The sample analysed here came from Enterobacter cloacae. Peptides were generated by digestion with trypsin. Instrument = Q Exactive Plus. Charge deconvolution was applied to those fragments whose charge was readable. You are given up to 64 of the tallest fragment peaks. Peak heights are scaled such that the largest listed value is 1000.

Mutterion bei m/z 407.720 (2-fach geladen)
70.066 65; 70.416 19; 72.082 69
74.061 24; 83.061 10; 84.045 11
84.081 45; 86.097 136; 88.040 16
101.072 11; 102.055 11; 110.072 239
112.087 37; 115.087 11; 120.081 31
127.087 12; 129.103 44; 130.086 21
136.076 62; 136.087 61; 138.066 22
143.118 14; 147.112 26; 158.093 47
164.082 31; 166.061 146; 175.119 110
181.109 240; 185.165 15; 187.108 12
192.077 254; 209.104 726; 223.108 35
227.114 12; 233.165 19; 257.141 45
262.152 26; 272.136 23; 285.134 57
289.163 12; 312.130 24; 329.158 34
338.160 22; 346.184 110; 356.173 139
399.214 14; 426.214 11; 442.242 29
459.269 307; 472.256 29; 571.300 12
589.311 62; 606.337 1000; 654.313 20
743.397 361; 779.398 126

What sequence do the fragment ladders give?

Precursor: m/z 407.720; charge: 2+; neutral mass: 813.425 Da.

y ions read from the C-terminal end; the starting point is water plus a proton (19.018):
y1 175.119: +156.101 = R
y2 289.163: +114.044 = N
y3 346.184: +57.021 = G
y4 459.269: +113.085 = L/I
y5 606.337: +147.068 = F
y6 743.397: +137.060 = H
MH+ - last y ion: 71.04 = A

Take a proton (1.007) as the start and read the b series from the N-terminus:
b2 209.104: +208.097 = possibly A + H
b3 356.173: +147.069 = F

Calculated mass 813.425 Da; matched peptide AHFLGNR. The ladders do not distinguish L from I.

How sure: high
Assigned peaks:
606.337  y5
209.104  b2
743.397  y6
459.269  y4
181.109  a2
110.072  H immonium
356.173  b3
86.097  L/I immonium
175.119  y1
346.184  y3
589.311  y5-17
285.134  internal HF
158.093  y1-17
257.141  internal HF-28
112.087  R-17 immonium
329.158  y3-17
120.081  F immonium
442.242  y4-17
272.136  y2-17
338.160  b3-18
289.163  y2